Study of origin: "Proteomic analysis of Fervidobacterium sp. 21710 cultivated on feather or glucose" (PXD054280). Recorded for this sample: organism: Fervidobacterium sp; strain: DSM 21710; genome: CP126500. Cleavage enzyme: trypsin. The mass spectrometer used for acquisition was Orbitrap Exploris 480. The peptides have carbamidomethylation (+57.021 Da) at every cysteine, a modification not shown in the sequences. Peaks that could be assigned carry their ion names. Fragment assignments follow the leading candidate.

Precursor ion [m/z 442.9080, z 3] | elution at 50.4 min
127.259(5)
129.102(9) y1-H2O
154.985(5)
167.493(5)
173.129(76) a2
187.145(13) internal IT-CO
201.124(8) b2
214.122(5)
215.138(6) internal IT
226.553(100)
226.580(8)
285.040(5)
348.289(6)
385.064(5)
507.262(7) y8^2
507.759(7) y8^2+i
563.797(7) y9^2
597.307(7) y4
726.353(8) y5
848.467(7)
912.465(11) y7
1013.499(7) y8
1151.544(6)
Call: TVITSVEM(ox)FRK (99%)
Mods: oxidation on M8 | Mass error: +0.6 ppm | Matched intensity: 51% | Cleavages seen: 5 of 10 | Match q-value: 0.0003 | Residues whose order the peaks leave open: T1-V2, S5-V6, M8-K11